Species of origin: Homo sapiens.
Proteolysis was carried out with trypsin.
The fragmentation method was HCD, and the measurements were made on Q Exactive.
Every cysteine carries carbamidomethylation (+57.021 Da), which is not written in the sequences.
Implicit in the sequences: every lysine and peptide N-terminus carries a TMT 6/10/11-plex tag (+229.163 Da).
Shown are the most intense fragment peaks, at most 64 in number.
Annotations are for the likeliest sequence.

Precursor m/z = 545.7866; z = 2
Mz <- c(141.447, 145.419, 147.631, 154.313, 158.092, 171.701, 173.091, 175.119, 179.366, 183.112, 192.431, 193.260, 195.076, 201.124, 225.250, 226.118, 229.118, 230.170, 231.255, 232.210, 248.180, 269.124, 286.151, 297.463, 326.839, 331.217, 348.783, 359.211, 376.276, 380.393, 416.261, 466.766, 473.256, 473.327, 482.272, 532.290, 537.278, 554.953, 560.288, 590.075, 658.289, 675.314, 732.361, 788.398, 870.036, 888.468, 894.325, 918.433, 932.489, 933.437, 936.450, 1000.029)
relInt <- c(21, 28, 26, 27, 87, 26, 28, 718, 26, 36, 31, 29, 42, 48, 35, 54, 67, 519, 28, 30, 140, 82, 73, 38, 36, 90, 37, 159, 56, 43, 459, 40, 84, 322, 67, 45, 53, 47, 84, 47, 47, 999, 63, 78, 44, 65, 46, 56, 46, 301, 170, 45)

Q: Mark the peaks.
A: {"y1 +R": 175.12, "y3 +LQ": 416.26, "y6 +NSD": 732.36, "b1 +E": 359.21, "b2 +N": 473.26, "b3 +S": 560.29, "b4 +D": 675.31, "b5 +L": 788.40, "y1-NH3": 158.09, "y2-NH3": 286.15, "b4-NH3": 658.29, "a1": 331.22, "a3": 532.29, "precursor-NH3(2+)": 537.28, "internal DL-CO": 201.12, "internal DL": 229.12, "intact tag": 230.17}

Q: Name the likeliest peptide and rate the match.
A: ENSDLQR
Probability correct: 0.95
Other contenders: -

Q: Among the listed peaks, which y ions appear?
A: y1, y3 and y6.

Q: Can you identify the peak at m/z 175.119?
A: The m/z 175.119 peak is y1, meaning the last residue (R), charge 1+.

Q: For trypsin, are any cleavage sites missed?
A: None were missed.

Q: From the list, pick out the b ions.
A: b1, b2, b3, b4 and b5.